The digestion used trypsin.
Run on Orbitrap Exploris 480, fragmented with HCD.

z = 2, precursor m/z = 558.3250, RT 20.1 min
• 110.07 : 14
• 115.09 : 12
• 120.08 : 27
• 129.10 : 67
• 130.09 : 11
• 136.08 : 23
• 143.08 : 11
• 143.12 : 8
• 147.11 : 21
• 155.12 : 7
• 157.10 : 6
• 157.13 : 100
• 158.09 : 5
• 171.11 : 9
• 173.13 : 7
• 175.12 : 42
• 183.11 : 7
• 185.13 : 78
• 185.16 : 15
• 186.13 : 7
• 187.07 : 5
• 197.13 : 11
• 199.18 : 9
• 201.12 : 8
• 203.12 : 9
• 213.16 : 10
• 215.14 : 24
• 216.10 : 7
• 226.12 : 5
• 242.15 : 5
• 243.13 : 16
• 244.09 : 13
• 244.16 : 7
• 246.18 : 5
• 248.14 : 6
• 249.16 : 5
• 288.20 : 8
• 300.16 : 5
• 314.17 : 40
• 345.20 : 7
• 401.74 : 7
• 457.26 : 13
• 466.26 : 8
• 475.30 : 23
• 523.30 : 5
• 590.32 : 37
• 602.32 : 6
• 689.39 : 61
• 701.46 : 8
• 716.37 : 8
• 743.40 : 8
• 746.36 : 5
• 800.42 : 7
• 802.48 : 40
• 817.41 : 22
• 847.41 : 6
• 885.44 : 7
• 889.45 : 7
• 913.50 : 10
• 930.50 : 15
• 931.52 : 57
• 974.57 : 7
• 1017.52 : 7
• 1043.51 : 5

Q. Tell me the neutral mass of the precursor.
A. 1114.635 Da. Working: subtract the proton mass 1.00728 from the m/z, then multiply by 2.

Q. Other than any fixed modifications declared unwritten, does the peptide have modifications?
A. Nope.

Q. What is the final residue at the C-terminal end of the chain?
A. Arginine (R)

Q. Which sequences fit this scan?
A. ALEIVDTAKR
How sure: 0.99

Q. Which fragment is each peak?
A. 175.12: y1 | 475.30: y4 | 590.32: y5 | 689.39: y6 | 345.20: y6++ | 802.48: y7 | 401.74: y7++ | 931.52: y8 | 466.26: y8++ | 185.13: b2 | 314.17: b3 | 158.09: y1-NH3 | 913.50: y8-H2O | 457.26: y8-H2O++ | 157.13: a2 | 213.16: internal IV | 215.14: internal LE-CO | 243.13: internal LE

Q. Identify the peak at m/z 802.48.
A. Ion y7 is the peak at m/z 802.48: the last 7 residues (IVDTAKR), charge 1+.

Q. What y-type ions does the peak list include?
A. y1, y4, y5, y6, y7 and y8.

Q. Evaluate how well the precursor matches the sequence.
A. Calculation gives m/z 558.3246, hence an error of +0.7 ppm.

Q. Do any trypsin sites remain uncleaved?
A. No cut occurred after K9, so the count is 1.